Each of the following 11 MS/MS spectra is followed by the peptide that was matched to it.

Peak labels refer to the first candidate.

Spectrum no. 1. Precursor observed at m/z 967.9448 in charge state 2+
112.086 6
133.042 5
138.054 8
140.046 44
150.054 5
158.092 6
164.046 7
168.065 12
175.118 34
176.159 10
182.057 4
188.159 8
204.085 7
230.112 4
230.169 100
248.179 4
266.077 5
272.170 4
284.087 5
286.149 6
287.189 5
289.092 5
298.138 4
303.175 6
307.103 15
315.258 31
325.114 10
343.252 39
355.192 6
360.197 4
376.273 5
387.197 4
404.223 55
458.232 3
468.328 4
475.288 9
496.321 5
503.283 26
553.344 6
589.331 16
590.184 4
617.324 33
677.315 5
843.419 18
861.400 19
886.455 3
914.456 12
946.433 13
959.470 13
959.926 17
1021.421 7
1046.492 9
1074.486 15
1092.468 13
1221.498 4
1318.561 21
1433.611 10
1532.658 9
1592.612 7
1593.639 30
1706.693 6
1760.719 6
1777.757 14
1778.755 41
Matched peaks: 112.09 is imm R-NH3; 133.04 is imm C(cam); 158.09 is y1-NH3; 175.12 is y1; 230.11 is internal-TQ; 230.17 is cleaved tag; 286.15 is y2-NH3; 298.14 is internal-PEA; 303.18 is y2; 315.26 is a1; 343.25 is b1; 387.20 is y3-NH3; 404.22 is y3; 475.29 is a2; 503.28 is b2; 589.33 is a3; 617.32 is b3; 677.32 is y6; 843.42 is b5; 861.40 is y8; 886.46 is a6; 914.46 is b6; 1021.42 is y9; 1046.49 is a7; 1074.49 is b7; 1092.47 is y10; 1318.56 is y12
Best hit: [+229.1629]-IC[+57.0215]NPEAC[+57.0215]PSGTDTQR
Est. probability: 99%

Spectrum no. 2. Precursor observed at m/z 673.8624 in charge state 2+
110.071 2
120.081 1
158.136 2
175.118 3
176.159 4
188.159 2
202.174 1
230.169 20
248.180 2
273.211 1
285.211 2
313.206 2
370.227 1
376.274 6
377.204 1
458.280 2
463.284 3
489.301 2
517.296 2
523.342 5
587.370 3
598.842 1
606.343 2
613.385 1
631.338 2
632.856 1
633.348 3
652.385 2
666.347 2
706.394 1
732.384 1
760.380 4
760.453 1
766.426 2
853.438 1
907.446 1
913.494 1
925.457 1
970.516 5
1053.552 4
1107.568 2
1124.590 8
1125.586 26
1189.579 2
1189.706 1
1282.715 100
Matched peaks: 120.08 is imm F; 230.17 is cleaved tag; 370.23 is b2-CH4SO; 376.27 is y1; 377.20 is b1; 517.30 is b3-CH4SO; 523.34 is y2; 631.34 is b4-CH4SO; 652.39 is y3; 760.38 is b5-CH4SO; 766.43 is y4; 907.45 is b6-CH4SO; 913.49 is y5; 970.52 is y6
Best hit: [+229.1629]-M[+15.9949]GFNEFK[+229.1629]
Est. probability: 90%

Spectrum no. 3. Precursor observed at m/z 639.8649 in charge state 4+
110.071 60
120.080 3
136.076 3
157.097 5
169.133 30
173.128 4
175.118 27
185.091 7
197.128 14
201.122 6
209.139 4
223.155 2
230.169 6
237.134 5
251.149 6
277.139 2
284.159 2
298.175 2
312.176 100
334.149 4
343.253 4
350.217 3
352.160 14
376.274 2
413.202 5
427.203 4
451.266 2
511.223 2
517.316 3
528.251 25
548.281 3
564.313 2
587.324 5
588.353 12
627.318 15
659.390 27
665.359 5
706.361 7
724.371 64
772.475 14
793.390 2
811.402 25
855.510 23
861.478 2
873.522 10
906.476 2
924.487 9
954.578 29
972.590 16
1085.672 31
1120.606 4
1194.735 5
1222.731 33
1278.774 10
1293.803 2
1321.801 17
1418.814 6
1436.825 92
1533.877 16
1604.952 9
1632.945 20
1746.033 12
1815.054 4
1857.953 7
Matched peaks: 110.07 is imm H; 157.10 is internal-SP-CO; 169.13 is internal-PV-CO; 173.13 is internal-TV-CO; 175.12 is y1; 185.09 is internal-SP; 197.13 is internal-PV; 201.12 is internal-TV; 209.14 is internal-HV-CO; 223.16 is internal-LH-CO; 230.17 is cleaved tag; 237.13 is internal-HV; 251.15 is internal-LH; 284.16 is internal-SPV; 298.18 is internal-LSP; 312.18 is y2; 343.25 is b1; 350.22 is internal-VLH; 352.16 is internal-HVD; 413.20 is internal-PVTD; 427.20 is y3; 451.27 is internal-TVLH; 511.22 is y4-NH3; 517.32 is b3; 528.25 is y4; 588.35 is b4; 627.32 is y5; 659.39 is b5; 706.36 is y6-H2O; 724.37 is y6; 772.48 is b6; 793.39 is y7-H2O; 811.40 is y7; 855.51 is b7-H2O; 873.52 is b7; 906.48 is y8-H2O; 924.49 is y8; 954.58 is b8-H2O; 972.59 is b8; 1085.67 is b9; 1120.61 is y10; 1194.74 is a10; 1222.73 is b10; 1293.80 is a11; 1321.80 is b11; 1418.81 is b12-H2O; 1436.83 is b12; 1533.88 is b13; 1604.95 is a14; 1632.95 is b14; 1746.03 is b15; 1815.05 is b16-H2O
Best hit: [+229.1629]-LSSAAITVLHVDPVLSPVTDHR
Est. probability: 99%

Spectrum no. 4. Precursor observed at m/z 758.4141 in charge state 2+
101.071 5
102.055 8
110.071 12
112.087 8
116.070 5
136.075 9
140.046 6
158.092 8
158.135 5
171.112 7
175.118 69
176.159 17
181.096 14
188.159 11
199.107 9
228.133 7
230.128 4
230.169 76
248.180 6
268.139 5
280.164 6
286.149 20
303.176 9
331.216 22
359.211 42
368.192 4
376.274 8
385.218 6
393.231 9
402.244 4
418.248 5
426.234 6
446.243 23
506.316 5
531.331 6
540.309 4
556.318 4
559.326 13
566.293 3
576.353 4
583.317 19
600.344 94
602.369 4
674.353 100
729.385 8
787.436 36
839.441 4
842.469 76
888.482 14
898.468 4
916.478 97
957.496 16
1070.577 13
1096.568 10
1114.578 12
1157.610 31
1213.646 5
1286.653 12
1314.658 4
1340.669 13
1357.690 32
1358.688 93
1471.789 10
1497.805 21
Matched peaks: 101.07 is imm Q; 102.06 is imm E; 112.09 is imm R-NH3; 158.09 is y1-NH3; 171.11 is internal-PT-CO; 175.12 is y1; 181.10 is internal-PT-H2O; 199.11 is internal-PT; 228.13 is internal-VQ; 230.17 is cleaved tag; 286.15 is y2-NH3; 303.18 is y2; 331.22 is a1; 359.21 is b1; 385.22 is y3-NH3; 402.24 is y3; 418.25 is a2; 426.23 is internal-PTVQ; 446.24 is b2; 531.33 is a3; 559.33 is b3; 583.32 is y5-NH3; 600.34 is y5; 674.35 is b4; 729.39 is y6; 787.44 is b5; 842.47 is y7; 888.48 is a6; 898.47 is b6-H2O; 916.48 is b6; 957.50 is y8; 1070.58 is y9; 1096.57 is b8-H2O; 1114.58 is b8; 1157.61 is y10; 1213.65 is b9
Best hit: [+229.1629]-ESLDLEPTVQR
Est. probability: 99%

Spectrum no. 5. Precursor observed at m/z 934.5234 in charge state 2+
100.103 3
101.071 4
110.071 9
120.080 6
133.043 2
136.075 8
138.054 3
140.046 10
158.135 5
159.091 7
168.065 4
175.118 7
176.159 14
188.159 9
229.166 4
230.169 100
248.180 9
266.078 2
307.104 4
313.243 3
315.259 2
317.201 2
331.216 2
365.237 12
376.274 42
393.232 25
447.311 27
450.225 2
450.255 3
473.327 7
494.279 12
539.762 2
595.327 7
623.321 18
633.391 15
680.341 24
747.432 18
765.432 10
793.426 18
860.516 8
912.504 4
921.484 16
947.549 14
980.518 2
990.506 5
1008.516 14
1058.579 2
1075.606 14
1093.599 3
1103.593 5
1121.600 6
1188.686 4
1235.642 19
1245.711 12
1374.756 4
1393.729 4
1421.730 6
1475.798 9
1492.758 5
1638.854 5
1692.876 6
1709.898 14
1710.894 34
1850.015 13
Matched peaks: 101.07 is imm Q; 136.08 is imm Y; 159.09 is imm W; 230.17 is cleaved tag; 365.24 is a1; 376.27 is y1; 393.23 is b1; 447.31 is y2; 494.28 is b2; 595.33 is a3; 623.32 is b3; 633.39 is y3; 680.34 is b4; 747.43 is y4; 765.43 is a5; 793.43 is b5; 860.52 is y5; 921.48 is b6; 947.55 is y6; 980.52 is a7; 990.51 is b7-H2O; 1008.52 is b7; 1058.58 is y7-NH3; 1075.61 is y7; 1093.60 is a8; 1103.59 is b8-H2O; 1121.60 is b8; 1188.69 is y8; 1235.64 is b9; 1245.71 is y9; 1374.76 is y10; 1393.73 is a10; 1421.73 is b10; 1475.80 is y11; 1492.76 is b11
Best hit: [+229.1629]-YTEGIQSLNWAK[+229.1629]
Est. probability: 99%

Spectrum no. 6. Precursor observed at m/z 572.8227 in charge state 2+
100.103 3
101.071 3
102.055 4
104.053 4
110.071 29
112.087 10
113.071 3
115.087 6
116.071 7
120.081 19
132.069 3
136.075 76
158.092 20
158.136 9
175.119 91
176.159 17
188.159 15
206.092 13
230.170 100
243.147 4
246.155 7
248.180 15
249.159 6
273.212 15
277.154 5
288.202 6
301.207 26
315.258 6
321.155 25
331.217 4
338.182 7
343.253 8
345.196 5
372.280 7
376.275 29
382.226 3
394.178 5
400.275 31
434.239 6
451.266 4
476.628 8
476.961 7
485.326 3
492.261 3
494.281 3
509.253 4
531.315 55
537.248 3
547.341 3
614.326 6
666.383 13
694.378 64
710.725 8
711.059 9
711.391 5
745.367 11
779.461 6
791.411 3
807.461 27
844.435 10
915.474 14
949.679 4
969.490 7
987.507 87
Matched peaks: 104.05 is imm M; 112.09 is imm R-NH3; 136.08 is imm Y; 158.09 is y1-NH3; 175.12 is y1; 230.17 is cleaved tag; 249.16 is internal-YL-CO; 273.21 is a1; 277.15 is internal-YL; 301.21 is b1; 321.16 is y2-NH3; 338.18 is y2; 372.28 is a2; 394.18 is internal-VMY; 400.28 is b2; 434.24 is y3-NH3; 451.27 is y3; 531.32 is b3; 614.33 is y4; 666.38 is a4; 694.38 is b4; 745.37 is y5; 779.46 is a5; 807.46 is b5; 844.44 is y6
Best hit: [+229.1629]-AVMYLYR
Est. probability: 99%

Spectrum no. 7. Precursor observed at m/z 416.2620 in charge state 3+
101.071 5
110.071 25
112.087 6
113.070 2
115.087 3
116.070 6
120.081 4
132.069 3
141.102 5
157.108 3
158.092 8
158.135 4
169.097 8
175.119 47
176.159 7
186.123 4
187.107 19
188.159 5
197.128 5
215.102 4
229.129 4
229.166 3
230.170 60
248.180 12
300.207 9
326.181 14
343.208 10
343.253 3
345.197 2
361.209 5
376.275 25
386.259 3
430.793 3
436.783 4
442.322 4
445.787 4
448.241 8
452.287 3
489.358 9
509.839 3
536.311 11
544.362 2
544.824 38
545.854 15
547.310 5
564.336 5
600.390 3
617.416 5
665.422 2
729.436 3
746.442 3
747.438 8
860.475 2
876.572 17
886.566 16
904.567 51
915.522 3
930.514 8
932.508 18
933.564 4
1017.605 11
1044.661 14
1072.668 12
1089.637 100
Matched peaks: 112.09 is imm R-NH3; 157.11 is y1-H2O; 158.09 is y1-NH3; 175.12 is y1; 229.13 is y2-NH3; 230.17 is cleaved tag; 326.18 is y3-NH3; 343.21 is y3; 361.21 is b1; 448.24 is b2; 544.36 is internal-SVK[+229.1629]; 547.31 is b3; 876.57 is a4; 886.57 is y6; 904.57 is b4
Best hit: [+229.1629]-MSVK[+229.1629]PAR
Est. probability: 95%

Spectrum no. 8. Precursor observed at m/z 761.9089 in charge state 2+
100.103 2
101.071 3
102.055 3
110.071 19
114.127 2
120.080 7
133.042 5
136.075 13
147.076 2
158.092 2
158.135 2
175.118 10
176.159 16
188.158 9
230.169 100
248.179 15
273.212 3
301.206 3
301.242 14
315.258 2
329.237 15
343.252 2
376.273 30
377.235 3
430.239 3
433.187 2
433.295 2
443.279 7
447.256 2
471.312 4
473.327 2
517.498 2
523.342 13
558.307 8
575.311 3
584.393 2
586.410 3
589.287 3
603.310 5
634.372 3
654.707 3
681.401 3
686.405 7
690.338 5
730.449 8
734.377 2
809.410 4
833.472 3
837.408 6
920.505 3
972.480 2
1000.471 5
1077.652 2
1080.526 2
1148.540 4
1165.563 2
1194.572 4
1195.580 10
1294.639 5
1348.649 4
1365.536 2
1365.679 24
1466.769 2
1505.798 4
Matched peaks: 120.08 is imm F; 133.04 is imm C(cam); 136.08 is imm Y; 230.17 is cleaved tag; 301.24 is a1; 329.24 is b1; 376.27 is y1; 443.28 is b2; 523.34 is y2; 575.31 is a3; 603.31 is b3; 686.41 is y3; 690.34 is b4; 809.41 is a5; 833.47 is y4; 837.41 is b5; 920.51 is y5; 972.48 is a6; 1000.47 is b6; 1080.53 is y6; 1194.57 is y7
Best hit: [+229.1629]-VNC[+57.0215]SFYFK[+229.1629]
Est. probability: 99%

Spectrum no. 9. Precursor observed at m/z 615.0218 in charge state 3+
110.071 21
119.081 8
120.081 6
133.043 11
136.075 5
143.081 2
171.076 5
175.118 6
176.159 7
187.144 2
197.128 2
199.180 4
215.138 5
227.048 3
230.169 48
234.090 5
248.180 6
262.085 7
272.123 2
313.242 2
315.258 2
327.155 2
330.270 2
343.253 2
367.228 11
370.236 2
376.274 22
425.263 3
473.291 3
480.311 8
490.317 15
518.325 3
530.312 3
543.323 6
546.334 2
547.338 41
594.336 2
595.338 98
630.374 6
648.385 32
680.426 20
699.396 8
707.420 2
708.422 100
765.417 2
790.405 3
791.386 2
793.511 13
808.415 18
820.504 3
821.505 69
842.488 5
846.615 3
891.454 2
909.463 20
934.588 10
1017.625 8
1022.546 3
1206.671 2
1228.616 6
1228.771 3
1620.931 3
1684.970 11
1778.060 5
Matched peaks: 110.07 is imm H; 133.04 is imm C(cam); 187.14 is internal-IT-CO; 197.13 is internal-IT-H2O; 215.14 is internal-IT; 230.17 is cleaved tag; 234.09 is internal-TC[+57.0215]-CO; 262.09 is internal-TC[+57.0215]; 367.23 is b1; 376.27 is y1; 473.29 is y2-NH3; 480.31 is b2; 490.32 is y2; 518.33 is b7++; 530.31 is y3-NH3; 547.34 is y3; 595.34 is b3; 630.37 is y4-H2O; 648.39 is y4; 680.43 is a4; 708.42 is b4; 790.41 is y5-H2O; 791.39 is y5-NH3; 793.51 is a5; 808.42 is y5; 821.51 is b5; 891.45 is y6-H2O; 909.46 is y6; 934.59 is b6; 1017.63 is b7-H2O; 1022.55 is y7
Best hit: [+229.1629]-HIDILITC[+57.0215]TGNK[+229.1629]
Est. probability: 99%

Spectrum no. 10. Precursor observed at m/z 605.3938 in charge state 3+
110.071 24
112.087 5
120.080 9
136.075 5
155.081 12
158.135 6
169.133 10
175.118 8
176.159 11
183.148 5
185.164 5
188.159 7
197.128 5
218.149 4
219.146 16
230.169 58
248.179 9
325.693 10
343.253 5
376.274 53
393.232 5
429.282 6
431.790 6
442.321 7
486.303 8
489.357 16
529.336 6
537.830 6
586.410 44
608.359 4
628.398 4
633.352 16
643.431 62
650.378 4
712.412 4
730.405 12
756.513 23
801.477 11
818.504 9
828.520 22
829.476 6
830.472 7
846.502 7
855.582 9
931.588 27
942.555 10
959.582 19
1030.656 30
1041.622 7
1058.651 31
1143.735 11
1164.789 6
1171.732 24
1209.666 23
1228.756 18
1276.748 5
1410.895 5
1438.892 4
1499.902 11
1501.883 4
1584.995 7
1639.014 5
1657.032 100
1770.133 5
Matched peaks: 112.09 is imm R-NH3; 136.08 is imm Y; 155.08 is internal-GP; 169.13 is internal-PV-CO; 197.13 is internal-PV; 230.17 is cleaved tag; 325.69 is b3++; 376.27 is y1; 393.23 is b1; 489.36 is y2; 586.41 is y3; 633.35 is b3-NH3; 643.43 is y4; 650.38 is b3; 730.41 is b4-NH3; 756.51 is y5; 818.50 is a5; 829.48 is b5-NH3; 846.50 is b5; 855.58 is y6; 931.59 is a6; 942.56 is b6-NH3; 959.58 is b6; 1030.66 is a7; 1041.62 is b7-NH3; 1058.65 is b7; 1143.74 is a8; 1164.79 is y9; 1171.73 is b8; 1228.76 is b9; 1410.90 is a11; 1438.89 is b11
Best hit: [+229.1629]-YTRPVIVLGPLK[+229.1629]
Est. probability: 99%

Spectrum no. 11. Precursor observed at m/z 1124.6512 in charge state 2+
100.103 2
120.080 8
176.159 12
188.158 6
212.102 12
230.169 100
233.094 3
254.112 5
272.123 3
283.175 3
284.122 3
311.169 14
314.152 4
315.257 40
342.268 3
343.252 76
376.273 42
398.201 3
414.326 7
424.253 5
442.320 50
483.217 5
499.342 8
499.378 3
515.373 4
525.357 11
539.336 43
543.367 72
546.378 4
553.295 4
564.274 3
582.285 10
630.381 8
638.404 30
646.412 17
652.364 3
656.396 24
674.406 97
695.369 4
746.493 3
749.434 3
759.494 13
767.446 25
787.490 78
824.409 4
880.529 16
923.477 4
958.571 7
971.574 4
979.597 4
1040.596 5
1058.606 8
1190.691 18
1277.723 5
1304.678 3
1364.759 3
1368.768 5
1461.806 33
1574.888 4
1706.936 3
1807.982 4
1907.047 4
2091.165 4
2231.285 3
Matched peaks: 212.10 is internal-PN; 230.17 is cleaved tag; 233.09 is internal-TM; 254.11 is internal-PSS-H2O; 272.12 is internal-PSS; 311.17 is internal-PNV; 315.26 is a1; 343.25 is b1; 376.27 is y1; 398.20 is internal-SPNV; 414.33 is a2; 424.25 is internal-PNVI; 442.32 is b2; 483.22 is internal-PSSPN; 515.37 is a3; 525.36 is b3-H2O; 539.34 is y2; 543.37 is b3; 553.30 is internal-PNVIE; 582.29 is internal-PSSPNV; 638.40 is y3; 646.41 is a4; 652.36 is internal-PNVIEV; 656.40 is b4-H2O; 674.41 is b4; 749.43 is y4-H2O; 759.49 is a5; 767.45 is y4; 787.49 is b5; 880.53 is y5; 971.57 is b7; 979.60 is y6; 1040.60 is b8-H2O; 1058.61 is b8; 1190.69 is y8; 1277.72 is y9; 1364.76 is y10; 1368.77 is b11; 1461.81 is y11; 1574.89 is y12
Best hit: [+229.1629]-IVTMLPSSPNVIEVYK[+229.1629]
Est. probability: 99%

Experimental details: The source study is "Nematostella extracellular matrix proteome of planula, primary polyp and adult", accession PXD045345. Derived from Nematostella vectensis. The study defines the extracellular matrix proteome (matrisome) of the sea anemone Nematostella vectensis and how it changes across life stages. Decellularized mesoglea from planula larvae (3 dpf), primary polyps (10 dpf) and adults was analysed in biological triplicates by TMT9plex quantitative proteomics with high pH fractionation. The digestion used trypsin. The mass spectrometer was Q Exactive.